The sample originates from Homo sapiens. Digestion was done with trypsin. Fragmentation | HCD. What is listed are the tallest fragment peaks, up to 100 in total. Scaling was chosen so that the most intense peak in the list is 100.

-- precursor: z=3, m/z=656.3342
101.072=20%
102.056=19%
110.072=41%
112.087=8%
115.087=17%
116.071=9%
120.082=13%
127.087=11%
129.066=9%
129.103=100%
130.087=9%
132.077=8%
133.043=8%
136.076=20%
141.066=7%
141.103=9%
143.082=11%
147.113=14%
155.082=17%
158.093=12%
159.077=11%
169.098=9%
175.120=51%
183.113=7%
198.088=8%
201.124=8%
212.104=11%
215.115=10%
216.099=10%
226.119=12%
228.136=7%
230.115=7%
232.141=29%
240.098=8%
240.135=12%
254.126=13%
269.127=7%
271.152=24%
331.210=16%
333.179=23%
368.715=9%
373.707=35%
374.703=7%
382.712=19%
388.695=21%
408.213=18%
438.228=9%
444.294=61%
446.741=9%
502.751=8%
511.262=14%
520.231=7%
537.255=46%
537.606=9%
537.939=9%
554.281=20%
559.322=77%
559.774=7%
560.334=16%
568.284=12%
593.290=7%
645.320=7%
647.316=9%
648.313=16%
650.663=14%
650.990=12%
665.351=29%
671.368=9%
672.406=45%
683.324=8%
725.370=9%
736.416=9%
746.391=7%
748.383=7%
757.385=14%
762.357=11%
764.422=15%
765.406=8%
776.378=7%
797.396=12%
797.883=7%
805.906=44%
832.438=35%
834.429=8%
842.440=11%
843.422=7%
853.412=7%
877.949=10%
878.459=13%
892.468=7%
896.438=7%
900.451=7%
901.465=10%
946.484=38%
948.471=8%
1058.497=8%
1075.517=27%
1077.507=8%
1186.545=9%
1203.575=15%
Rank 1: NRHEKVQENC[Carbamidomethyl]IDLVGR [0.99]
Mods: carbamidomethylation on C10 | Calculated mass: 1965.9803 Da | Explained intensity: 55% | Bond coverage: 14 of 15 | Protein: Splicing factor 3B subunit 1 (SF3B1, O75533) | Position in protein: 1026-1041 | Protein's organism: Homo sapiens | Measured neutral mass: 1965.981 Da | Order not shown by the fragments: N1-R2
Assignments:
175.120 y1
232.141 y2
331.210 y3
444.294 y4
559.322 y5
672.406 y6
832.438 y7
946.484 y8
1075.517 y9
1203.575 y10
271.152 b2
408.213 b3
537.255 b4
269.127 b4 2+
665.351 b5
333.179 b5 2+
764.422 b6
382.712 b6 2+
892.468 b7
446.741 b7 2+
511.262 b8 2+
568.284 b9 2+
762.357 b12 2+
158.093 y1-NH3
215.115 y2-NH3
1058.497 y9-NH3
1186.545 y10-NH3
593.290 y10-H2O 2+
254.126 b2-NH3
520.231 b4-NH3
373.707 b6-H2O 2+
438.228 b7-NH3 2+
502.751 b8-NH3 2+
559.774 b9-NH3 2+
650.663 precursor-NH3 3+
228.136 int. VQ
101.072 imm Q
102.056 imm E
110.072 imm H
112.087 imm R-NH3
133.043 imm C(cam)